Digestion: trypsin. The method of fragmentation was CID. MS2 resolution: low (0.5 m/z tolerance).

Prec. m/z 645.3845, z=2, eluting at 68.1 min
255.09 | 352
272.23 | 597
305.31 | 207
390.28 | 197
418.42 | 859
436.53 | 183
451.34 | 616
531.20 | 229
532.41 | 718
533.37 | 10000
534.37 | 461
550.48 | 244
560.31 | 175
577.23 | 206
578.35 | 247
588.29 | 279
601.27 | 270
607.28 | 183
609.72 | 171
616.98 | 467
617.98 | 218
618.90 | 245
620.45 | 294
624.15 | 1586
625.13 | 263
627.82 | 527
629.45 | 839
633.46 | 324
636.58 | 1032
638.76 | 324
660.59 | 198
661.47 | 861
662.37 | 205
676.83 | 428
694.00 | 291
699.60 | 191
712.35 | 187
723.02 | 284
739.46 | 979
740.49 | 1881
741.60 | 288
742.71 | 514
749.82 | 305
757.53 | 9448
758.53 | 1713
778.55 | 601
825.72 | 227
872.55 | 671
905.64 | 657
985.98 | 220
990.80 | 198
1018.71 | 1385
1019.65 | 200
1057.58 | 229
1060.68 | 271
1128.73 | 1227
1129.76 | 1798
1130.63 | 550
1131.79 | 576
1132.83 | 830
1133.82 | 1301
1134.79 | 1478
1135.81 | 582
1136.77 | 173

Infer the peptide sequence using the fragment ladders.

The precursor appears at m/z 645.3845 with charge 2+; its neutral mass is 1288.754 Da.

y series, C-terminal end first, starting from the mass of water plus a proton (19.018):
y2 272.23: +253.21 = a gap consistent with P + R
y4 532.41: +260.18 = a gap consistent with E + M, or F + L/I, or L/I + M(+15.99), or P + Y
y5 629.45: +97.04 = P
y6 757.53: +128.08 = Q
y7 872.55: +115.02 = D
Last y ion to whole peptide (MH+): 417.21 = L/I with the terminal +304.21

Stepping through the b ions from the N-terminus, beginning from a proton (1.007):
b1 418.42: +417.41 = L/I with the terminal +304.21
b2 533.37: +114.95 = D
b3 661.47: +128.10 = Q
b4 758.53: +97.06 = P
b5 905.64: +147.11 = F
b6 1018.71: +113.07 = L/I
Whole peptide (MH+, less water) minus the last b ion: 253.04 = a gap consistent with P + R

These singly charged ions give only part of the sequence: [+304.2071]-LDQPFL[253.21 Da]. Mass does not tell L from I, so L stands for either.

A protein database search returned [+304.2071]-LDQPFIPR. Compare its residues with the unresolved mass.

PR weighs 253.154, for the gap of 253.21.
Calculated mass 1288.746 Da; observed 1288.754 Da.

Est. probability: 0.99
Explained peaks: 272.23 y2; 532.41 y4; 629.45 y5; 757.53 y6; 872.55 y7; 418.42 b1; 533.37 b2; 661.47 b3; 758.53 b4; 905.64 b5; 1018.71 b6; 739.46 y6-H2O; 633.46 a3; 740.49 b4-H2O or y6-NH3; 636.58 precursor-H2O^2; 534.37 b2 M+1; 662.37 b3 M+1; 1019.65 b6 M+1